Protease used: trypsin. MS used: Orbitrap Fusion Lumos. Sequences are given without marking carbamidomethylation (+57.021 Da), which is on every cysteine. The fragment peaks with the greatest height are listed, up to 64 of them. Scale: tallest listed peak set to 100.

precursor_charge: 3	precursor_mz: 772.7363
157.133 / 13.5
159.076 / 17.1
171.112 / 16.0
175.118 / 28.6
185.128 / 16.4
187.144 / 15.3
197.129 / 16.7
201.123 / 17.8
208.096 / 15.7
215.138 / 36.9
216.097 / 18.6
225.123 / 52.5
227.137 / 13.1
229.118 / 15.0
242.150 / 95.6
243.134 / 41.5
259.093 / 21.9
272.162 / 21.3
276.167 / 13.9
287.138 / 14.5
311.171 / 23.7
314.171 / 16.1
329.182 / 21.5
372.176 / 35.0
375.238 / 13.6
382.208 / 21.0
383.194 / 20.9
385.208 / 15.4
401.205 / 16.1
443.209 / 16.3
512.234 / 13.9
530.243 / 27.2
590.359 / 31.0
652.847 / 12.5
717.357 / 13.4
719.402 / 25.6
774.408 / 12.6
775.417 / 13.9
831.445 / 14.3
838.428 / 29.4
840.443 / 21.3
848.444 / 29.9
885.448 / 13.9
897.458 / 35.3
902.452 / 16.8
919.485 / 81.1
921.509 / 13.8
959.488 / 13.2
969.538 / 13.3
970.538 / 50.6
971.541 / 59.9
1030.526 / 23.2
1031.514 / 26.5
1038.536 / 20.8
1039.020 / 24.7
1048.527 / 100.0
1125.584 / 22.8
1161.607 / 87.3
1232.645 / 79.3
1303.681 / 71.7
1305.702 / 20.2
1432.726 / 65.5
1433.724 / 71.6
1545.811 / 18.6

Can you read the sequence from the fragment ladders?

From precursor m/z 772.7363 and charge 3+, the neutral mass comes to 2315.187 Da.

y series | from C-terminus | start H2O + H+ (19.018):
y1 175.118: +156.100 = R
y2 276.167: +101.049 = T
y3 375.238: +99.071 = V
y5 590.359: +215.121 = a gap that may be K + S (this step gives no order)
y6 719.402: +129.043 = E
y7 848.444: +129.042 = E
y8 919.485: +71.041 = A
y9 1048.527: +129.042 = E
y10 1161.607: +113.080 = L/I
y11 1232.645: +71.038 = A
y12 1303.681: +71.036 = A
y13 1432.726: +129.045 = E
y14 1545.811: +113.085 = L/I
The last y ion falls 770.38 short of MH+, which corresponds to a gap that this step does not resolve

We read the b series from the N-terminus, starting from a proton (1.007):
b2 242.150: +241.143 = a gap that may be L/I + Q (this step gives no order)
b3 329.182: +87.032 = S

Between the cleavages of b 329.182 and y 1545.811, by the precursor mass: 442.21 = a gap that this step does not resolve

That gives <gap 241.143>S<gap 442.21>LEAALEAEE<gap 215.121>VTR; these steps do not settle the rest. Leu and Ile weigh the same, so both are written L.

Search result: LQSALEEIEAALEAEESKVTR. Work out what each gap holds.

241.143 = LQ (calculated 241.143)
442.21 = ALEE (calculated 442.206)
215.121 = SK (calculated 215.127)
Calculated mass 2315.186 Da; observed 2315.187 Da.

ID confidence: near certain, 99%
Assigned peaks: 157.133 is internal-AL-CO, 159.076 is internal-SA, 175.118 is y1, 185.128 is internal-AL, 201.123 is internal-VT, 215.138 is internal-LE-CO, 216.097 is internal-QS, 225.123 is b2-NH3, 242.150 is b2, 243.134 is internal-LE, 259.093 is internal-EE, 272.162 is internal-SAL, 276.167 is y2, 311.171 is b3-H2O, 314.171 is internal-ALE, 329.182 is b3, 372.176 is internal-LEE, 375.238 is y3, 382.208 is b4-H2O, 383.194 is b4-NH3, 385.208 is internal-IEAA, 401.205 is internal-SALE, 590.359 is y5, 719.402 is y6, 848.444 is y7, 902.452 is y16^2, 919.485 is y8, 1048.527 is y9, 1161.607 is y10, 1232.645 is y11, 1303.681 is y12, 1432.726 is y13, 1433.724 is y13 M+1, 1545.811 is y14